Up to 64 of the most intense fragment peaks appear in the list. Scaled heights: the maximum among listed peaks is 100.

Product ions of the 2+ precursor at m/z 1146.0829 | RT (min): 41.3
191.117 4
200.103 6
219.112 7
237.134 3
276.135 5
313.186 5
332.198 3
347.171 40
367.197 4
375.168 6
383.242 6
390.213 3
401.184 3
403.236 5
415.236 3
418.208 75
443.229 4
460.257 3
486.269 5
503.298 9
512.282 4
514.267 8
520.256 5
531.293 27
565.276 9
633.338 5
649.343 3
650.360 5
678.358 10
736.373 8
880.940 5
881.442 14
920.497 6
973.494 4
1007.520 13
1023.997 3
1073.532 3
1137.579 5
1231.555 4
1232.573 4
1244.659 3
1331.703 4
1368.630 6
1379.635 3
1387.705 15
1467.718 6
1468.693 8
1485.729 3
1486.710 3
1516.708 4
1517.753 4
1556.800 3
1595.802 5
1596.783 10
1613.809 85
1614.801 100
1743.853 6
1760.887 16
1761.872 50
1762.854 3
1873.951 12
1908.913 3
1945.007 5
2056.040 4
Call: AFQAIFPEGSVHSLASHEHVK
ID confidence: 99%
Mods: none
Monoisotopic mass: 2290.1495 Da
Error: +0.8 ppm
Share of listed intensity explained: 84%
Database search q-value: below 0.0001
Species: Sordaria macrospora
Neutral mass: 2290.151 Da
Peaks accounted for:
| m/z | ion |
|---|---|
| 191.117 | a2 |
| 200.103 | internal QA |
| 219.112 | b2 |
| 237.134 | internal VH |
| 276.135 | internal FQ |
| 313.186 | internal QAI |
| 332.198 | internal AIF |
| 347.171 | b3 |
| 383.242 | y3 |
| 390.213 | a4 |
| 401.184 | b4-17 |
| 418.208 | b4 |
| 460.257 | internal FQAI |
| 503.298 | a5 |
| 512.282 | y4 |
| 514.267 | b5-17 |
| 531.293 | b5 |
| 649.343 | y5 |
| 678.358 | b6 |
| 736.373 | y6 |
| 880.940 | y16(2+) |
| 881.442 | b17-18(2+) |
| 920.497 | y8 |
| 1007.520 | y9 |
| 1137.579 | parent-17(2+) |
| 1387.705 | y13 |
| 1467.718 | b14-17 |
| 1595.802 | y15-18 |
| 1596.783 | y15-17 |
| 1613.809 | y15 |
| 1614.801 | y15 13C |
| 1743.853 | y16-17 |
| 1760.887 | y16 |
| 1761.872 | b17-18 |
| 1762.854 | b17-17 |
| 1873.951 | y17 |
| 1908.913 | b18 |
| 1945.007 | y18 |
| 2056.040 | y19-17 |

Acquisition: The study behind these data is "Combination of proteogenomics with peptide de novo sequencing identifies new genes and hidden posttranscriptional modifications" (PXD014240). The sample comes from Sordaria macrospora. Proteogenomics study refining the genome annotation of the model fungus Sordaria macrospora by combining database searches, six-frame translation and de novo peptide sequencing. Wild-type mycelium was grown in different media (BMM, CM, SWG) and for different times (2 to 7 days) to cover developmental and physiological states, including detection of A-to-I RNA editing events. The sample: strain: R19027 (wild type); genotype: wild type; genome: PRJNA391581; material: mycelium; time: 7 days; medium: BMM liquid medium; method: trypsin digestion, pH 8. The sample was digested using trypsin.